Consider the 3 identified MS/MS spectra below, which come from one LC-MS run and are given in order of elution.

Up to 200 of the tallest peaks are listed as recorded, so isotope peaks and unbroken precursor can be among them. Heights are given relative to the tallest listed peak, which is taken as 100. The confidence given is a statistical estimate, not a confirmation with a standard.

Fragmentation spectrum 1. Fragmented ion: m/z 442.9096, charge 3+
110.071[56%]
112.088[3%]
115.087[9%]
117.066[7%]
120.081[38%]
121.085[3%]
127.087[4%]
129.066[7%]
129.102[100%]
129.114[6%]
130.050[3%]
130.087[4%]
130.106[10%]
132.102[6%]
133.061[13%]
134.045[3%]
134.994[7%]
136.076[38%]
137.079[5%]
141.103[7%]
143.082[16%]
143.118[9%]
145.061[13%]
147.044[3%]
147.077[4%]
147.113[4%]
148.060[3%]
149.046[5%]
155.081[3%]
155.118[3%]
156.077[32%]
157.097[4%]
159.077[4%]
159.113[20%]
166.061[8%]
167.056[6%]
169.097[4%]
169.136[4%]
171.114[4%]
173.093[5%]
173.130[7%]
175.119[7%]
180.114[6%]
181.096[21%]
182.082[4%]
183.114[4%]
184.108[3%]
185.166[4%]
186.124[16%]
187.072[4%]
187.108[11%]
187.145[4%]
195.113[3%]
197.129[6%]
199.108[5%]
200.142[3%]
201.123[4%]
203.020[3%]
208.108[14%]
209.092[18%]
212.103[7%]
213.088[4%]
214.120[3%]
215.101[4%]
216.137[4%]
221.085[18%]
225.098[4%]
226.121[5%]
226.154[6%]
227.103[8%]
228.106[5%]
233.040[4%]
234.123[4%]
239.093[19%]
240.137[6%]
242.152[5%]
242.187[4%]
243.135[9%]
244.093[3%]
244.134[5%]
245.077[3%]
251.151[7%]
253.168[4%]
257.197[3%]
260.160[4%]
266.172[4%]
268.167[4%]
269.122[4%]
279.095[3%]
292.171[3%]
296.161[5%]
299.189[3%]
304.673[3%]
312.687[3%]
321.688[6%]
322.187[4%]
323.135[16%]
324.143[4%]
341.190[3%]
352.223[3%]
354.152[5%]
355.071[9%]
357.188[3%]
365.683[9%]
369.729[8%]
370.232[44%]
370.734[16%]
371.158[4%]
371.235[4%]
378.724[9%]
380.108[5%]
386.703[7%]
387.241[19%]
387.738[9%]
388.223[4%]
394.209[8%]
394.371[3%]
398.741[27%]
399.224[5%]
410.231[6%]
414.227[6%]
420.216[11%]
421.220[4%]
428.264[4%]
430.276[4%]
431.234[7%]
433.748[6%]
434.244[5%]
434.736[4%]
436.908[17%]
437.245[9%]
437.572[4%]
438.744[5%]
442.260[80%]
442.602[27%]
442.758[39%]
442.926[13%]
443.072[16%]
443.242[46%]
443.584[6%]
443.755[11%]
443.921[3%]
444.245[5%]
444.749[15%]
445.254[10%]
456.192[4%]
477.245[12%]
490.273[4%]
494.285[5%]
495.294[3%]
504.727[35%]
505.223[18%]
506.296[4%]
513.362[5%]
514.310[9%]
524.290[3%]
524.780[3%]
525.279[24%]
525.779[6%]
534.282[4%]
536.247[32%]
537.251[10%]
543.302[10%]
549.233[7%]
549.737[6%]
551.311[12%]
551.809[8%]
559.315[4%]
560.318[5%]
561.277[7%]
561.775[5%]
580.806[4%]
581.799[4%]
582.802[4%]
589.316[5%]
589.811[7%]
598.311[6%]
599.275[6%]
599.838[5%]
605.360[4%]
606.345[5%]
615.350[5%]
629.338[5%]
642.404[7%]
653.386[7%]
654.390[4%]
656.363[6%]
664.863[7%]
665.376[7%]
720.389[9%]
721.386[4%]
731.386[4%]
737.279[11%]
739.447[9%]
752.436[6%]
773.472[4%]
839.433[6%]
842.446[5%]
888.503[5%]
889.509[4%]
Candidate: QPNVDTRQKQL, probability 0.99
Modifications: none | Precursor error: +1.4 ppm | Cleavages seen: 7 of 10 | Measured neutral mass: 1325.707 Da
Assignments: y1 +L 132.10, y2 +Q 260.16, y6 773.47, y6 2+ 387.24, y7 +D 888.50, y7 2+ 444.75, y8 2+ +V 494.29, y9 2+ +N 551.31, y10 2+ +P 599.84, b2 +QP 226.12, b9 2+ 534.28, b10 2+ +Q 598.31, y2-H2O 242.15, y2-NH3 243.14, y6-NH3 2+ 378.72, b2-H2O 208.11, b2-NH3 209.09, b3-NH3 323.14, b5-H2O 536.25, b9-H2O 2+ 525.28, b10-H2O 2+ 589.32, b10-NH3 2+ 589.81, precursor-H2O 3+ 436.91, imm. R-NH3 112.09, imm. R 129.11, precursor-H2O 3+ M+1 437.25, y7 2+ M+1 445.25, b9-H2O 2+ M+1 525.78, b5-H2O M+1 537.25, y9 2+ M+1 551.81, y7 M+1 889.51

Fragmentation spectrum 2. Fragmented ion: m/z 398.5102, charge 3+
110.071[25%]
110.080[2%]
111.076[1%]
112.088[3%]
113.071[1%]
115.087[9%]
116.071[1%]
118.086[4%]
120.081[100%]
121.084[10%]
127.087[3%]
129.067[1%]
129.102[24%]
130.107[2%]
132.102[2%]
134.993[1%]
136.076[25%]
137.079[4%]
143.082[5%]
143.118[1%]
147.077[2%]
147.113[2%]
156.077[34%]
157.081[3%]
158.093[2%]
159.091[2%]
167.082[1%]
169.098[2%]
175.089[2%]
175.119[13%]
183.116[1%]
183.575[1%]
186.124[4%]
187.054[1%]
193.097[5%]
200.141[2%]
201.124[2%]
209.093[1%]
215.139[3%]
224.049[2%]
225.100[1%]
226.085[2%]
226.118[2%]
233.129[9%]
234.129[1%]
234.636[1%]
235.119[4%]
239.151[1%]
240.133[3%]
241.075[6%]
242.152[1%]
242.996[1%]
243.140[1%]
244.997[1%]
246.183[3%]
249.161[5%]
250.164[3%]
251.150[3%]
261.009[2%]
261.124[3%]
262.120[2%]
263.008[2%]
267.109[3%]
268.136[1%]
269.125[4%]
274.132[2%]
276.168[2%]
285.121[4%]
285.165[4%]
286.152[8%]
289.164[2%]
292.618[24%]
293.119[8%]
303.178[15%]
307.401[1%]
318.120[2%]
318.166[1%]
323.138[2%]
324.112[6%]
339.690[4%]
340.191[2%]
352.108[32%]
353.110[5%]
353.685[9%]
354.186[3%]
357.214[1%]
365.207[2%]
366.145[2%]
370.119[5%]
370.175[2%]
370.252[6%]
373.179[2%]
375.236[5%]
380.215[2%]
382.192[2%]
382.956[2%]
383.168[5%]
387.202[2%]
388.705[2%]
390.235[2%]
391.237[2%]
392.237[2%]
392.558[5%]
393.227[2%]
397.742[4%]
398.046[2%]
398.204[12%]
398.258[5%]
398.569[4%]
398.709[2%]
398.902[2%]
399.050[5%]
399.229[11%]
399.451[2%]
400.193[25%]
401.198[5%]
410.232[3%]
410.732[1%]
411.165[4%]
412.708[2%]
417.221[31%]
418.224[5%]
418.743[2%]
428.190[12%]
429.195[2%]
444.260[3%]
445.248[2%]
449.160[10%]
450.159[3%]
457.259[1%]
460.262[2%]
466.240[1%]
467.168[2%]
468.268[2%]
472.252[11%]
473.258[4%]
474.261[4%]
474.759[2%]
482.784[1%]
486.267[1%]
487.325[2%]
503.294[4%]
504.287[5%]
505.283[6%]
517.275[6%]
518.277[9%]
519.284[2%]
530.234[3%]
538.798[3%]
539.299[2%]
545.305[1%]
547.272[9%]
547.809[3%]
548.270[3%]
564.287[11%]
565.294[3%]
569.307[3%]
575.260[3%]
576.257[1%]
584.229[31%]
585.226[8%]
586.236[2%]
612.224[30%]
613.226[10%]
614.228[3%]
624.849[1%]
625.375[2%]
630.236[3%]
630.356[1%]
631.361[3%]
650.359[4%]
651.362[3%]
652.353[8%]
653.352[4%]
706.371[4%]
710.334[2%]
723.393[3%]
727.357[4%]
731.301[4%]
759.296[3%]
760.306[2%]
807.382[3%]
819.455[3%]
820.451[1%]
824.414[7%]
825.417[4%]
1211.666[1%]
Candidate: ECHPYFNQR, probability 0.99
Modifications: none | Precursor error: +0.3 ppm | Cleavages seen: 6 of 8 | Measured neutral mass: 1192.509 Da
Assignments: y1 +R 175.12, y2 +Q 303.18, y3 +N 417.22, y4 +F 564.29, y5 +Y 727.36, y6 +P 824.41, y6 2+ 412.71, b3 +ECH 370.12, b4 +P 467.17, b5 +Y 630.24, y1-NH3 158.09, y2-H2O 285.17, y2-NH3 286.15, y3-NH3 400.19, y4-NH3 2+ 274.13, y5-NH3 710.33, y6-NH3 807.38, b3-H2O 352.11, b4-H2O 449.16, b5-H2O 612.22, b6-H2O 759.30, int. PY-CO 233.13, int. HP 235.12, int. CH 241.08, int. PY 261.12, int. FN 262.12, imm. H 110.07, imm. R-NH3 112.09, imm. F 120.08, imm. Y 136.08, imm. H M+1 111.08, imm. F M+1 121.08, imm. Y M+1 137.08, b3-H2O M+1 353.11, y3-NH3 M+1 401.20, y3 M+1 418.22, y4 M+1 565.29, b5-H2O M+1 613.23, b5-H2O M+2 614.23, b6-H2O M+1 760.31, y6 M+1 825.42
Likely also present: ERSVPHLQKV (3+), giving y1 118.09, y2 246.18, b4 472.25, y4 487.33, b5 569.31, b7 819.46

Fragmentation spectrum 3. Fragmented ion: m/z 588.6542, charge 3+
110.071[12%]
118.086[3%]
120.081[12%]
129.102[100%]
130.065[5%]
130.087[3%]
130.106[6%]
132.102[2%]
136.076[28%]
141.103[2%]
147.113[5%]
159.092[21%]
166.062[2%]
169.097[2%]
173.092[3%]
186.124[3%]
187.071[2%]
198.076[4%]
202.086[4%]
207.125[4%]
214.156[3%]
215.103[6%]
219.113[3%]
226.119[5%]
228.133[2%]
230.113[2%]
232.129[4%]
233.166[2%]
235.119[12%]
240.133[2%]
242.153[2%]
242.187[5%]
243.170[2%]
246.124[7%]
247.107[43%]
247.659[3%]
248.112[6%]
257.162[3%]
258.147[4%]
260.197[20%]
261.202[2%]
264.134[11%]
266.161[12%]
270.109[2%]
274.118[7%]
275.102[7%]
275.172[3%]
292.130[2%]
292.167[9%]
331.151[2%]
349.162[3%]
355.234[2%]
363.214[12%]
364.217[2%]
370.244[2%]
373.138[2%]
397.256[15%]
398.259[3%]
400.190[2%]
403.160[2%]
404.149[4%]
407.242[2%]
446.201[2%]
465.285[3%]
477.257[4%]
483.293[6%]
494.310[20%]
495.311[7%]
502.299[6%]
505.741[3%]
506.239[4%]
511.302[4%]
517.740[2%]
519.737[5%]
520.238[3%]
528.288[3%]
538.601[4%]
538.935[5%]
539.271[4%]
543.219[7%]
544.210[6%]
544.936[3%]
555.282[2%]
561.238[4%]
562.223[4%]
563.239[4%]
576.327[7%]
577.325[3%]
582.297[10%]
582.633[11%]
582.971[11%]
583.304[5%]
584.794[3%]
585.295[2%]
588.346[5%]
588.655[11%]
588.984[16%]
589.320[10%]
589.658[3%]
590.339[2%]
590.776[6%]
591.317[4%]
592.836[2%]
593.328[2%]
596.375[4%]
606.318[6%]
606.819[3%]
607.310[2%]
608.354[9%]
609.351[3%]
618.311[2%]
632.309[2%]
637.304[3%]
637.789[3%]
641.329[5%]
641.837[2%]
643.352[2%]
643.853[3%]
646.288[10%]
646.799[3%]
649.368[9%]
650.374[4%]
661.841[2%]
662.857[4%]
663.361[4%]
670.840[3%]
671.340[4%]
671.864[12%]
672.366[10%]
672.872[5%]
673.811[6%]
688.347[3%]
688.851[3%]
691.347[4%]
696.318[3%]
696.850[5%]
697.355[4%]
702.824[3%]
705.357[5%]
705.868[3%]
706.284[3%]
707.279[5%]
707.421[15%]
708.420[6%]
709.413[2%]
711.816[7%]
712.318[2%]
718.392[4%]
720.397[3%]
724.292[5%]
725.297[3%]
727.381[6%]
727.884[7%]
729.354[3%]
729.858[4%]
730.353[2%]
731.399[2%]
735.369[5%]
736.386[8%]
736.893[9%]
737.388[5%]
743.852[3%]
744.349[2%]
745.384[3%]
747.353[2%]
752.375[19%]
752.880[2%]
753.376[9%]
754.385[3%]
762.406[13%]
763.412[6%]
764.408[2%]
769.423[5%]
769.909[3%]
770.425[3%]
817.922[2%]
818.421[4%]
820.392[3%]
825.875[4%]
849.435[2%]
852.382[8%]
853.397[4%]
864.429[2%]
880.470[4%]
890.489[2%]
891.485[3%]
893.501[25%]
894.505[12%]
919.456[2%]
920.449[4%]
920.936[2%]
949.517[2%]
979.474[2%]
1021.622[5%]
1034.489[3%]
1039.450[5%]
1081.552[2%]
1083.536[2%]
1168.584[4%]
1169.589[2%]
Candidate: (ac)-ALKQISSNKCFGGLQK, probability 0.99
Modifications: acetylation on the N-terminus | Precursor error: +0.4 ppm | Cleavages seen: 11 of 15 | Measured neutral mass: 1762.941 Da
Assignments: y1 +K 147.11, y2 +Q 275.17, y5 +GGL 502.30, y6 +F 649.37, y7 +C 752.38, y8 +K 880.47, y10 +SN 1081.55, y11 +S 1168.58, y11 2+ 584.79, y12 2+ +I 641.33, y13 2+ +Q 705.36, y14 2+ +K 769.42, b3 +(ac)-ALK 355.23, b4 +Q 483.29, b4 2+ 242.15, b5 +I 596.38, b14 2+ 745.38, y1-H2O 129.10, y1-NH3 130.09, y2-H2O 257.16, y2-NH3 258.15, y3-H2O 370.24, y13-NH3 2+ 696.85, b4-H2O 465.29, b14-H2O 2+ 736.39, precursor 3+ 588.66, imm. F 120.08, y1-H2O M+1 130.11, y11 2+ M+1 585.30, y12 2+ M+1 641.84, y6 M+1 650.37, y13-NH3 2+ M+1 697.36, b14-H2O 2+ M+1 736.89, y7 M+1 753.38, y7 M+2 754.39, y11 M+1 1169.59

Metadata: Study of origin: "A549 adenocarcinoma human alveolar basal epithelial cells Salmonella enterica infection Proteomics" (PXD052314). The study's record names Escherichia coli and Homo sapiens. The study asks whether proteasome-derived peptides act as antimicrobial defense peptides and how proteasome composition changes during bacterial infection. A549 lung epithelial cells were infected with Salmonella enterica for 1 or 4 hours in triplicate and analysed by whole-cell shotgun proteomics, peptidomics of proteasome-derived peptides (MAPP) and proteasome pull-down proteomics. The sample: strain: A549; material: cells. Was there a digestion step? No, the peptides were measured without protease treatment. Data were collected with HCD fragmentation on Orbitrap Exploris 480.